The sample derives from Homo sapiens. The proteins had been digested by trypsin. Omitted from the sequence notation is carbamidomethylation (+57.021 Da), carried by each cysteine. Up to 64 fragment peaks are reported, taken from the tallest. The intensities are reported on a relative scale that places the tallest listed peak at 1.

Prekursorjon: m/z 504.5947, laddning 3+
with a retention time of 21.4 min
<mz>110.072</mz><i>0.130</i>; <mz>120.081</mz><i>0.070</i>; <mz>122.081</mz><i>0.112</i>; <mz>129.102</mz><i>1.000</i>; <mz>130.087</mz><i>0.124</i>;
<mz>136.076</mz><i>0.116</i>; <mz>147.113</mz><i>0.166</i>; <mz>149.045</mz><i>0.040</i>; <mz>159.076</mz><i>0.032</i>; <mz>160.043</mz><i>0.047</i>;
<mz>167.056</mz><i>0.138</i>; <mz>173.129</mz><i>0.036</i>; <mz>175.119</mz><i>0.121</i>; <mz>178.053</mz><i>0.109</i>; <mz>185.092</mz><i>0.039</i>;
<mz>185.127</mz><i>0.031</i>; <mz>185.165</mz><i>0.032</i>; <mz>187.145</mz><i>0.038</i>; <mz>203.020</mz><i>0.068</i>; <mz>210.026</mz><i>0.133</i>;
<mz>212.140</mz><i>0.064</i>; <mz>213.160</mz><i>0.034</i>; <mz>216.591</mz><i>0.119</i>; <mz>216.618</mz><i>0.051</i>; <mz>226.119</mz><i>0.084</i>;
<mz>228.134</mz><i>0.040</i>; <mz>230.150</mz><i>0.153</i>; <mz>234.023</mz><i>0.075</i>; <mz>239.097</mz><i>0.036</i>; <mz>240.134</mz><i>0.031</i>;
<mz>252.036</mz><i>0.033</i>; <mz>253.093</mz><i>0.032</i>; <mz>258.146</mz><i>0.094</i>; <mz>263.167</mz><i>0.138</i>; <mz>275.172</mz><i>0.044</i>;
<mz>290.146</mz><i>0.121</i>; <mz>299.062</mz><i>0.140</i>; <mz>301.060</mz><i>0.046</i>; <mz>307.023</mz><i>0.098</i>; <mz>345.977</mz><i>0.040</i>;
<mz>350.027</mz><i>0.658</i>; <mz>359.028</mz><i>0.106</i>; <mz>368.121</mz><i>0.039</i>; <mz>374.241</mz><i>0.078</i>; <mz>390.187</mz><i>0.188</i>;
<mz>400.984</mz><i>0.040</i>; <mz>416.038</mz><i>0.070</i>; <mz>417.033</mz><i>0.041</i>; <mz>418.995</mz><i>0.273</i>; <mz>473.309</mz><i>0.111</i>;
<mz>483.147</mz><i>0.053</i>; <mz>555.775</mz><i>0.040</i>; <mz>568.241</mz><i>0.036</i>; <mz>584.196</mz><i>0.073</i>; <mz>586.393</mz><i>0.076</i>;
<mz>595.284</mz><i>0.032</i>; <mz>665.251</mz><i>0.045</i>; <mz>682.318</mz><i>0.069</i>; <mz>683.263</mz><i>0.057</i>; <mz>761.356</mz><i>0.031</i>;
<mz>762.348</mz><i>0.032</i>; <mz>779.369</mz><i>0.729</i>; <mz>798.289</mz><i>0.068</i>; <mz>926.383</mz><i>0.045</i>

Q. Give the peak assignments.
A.
147.113,y1
275.172,y2
374.241,y3
473.309,y4
586.393,y5
368.121,b3
483.147,b4
584.196,b5
683.263,b6
798.289,b7
926.383,b8
129.102,y1-H2O
130.087,y1-NH3
258.146,y2-NH3
665.251,b6-H2O
110.072,H immonium

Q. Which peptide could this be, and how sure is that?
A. DDHDTVDKIVVQK
ID confidence: almost certain

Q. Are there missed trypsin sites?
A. The missed-cleavage count is 1, with no cut after K8.

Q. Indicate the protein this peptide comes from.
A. Heterogeneous nuclear ribonucleoprotein A3 (HNRNPA3, P51991), residues 175 to 187.

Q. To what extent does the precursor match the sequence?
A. The m/z should be 504.5949 in theory, so the error is -0.3 ppm.

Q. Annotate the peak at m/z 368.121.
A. The peak at m/z 368.121 is assigned to b3, which represents the first 3 residues (DDH), charge 1+.